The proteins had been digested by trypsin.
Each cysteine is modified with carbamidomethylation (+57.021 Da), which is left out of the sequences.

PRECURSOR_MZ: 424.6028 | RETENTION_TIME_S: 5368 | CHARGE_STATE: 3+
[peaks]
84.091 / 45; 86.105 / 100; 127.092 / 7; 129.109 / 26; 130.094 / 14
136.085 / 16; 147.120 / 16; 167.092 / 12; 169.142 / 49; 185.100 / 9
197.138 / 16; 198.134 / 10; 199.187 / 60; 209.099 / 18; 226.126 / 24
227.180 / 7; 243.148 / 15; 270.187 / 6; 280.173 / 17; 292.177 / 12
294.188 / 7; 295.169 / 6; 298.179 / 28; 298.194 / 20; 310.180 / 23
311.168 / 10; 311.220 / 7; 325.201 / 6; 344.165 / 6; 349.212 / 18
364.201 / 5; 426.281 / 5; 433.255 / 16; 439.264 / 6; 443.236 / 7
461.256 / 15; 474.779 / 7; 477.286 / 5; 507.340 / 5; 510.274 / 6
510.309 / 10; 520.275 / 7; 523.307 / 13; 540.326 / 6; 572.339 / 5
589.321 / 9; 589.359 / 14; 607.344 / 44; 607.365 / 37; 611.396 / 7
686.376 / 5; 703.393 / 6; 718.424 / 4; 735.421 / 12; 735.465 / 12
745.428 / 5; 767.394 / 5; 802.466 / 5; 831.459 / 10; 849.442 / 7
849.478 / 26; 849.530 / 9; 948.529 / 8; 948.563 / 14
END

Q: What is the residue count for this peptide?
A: 11 residues in total.

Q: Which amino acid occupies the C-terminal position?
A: It is lysine (K).

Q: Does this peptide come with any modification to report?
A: No, none to report.

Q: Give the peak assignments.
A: y2 +YK = 310.18; y5 +PSL = 607.34; y7 +NK = 849.48; y8 +V = 948.56; y8++ = 474.78; y9++ +P = 523.31; b8 = 849.53; y5-H2O++ = 295.17; y6-NH3 = 718.42; y7-H2O = 831.46

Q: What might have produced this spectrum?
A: LLPVNKPSLYK
How sure: 99%

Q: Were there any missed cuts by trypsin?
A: Count: 0.

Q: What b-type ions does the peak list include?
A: b8.

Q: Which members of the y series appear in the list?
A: y2, y5, y7, y8 and y9.

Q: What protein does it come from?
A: phosphatidylserine decarboxylase (EC518_09320, A0A438X5P9, Helicobacter pylori), residues 149 to 159 (shared; other genes: 2).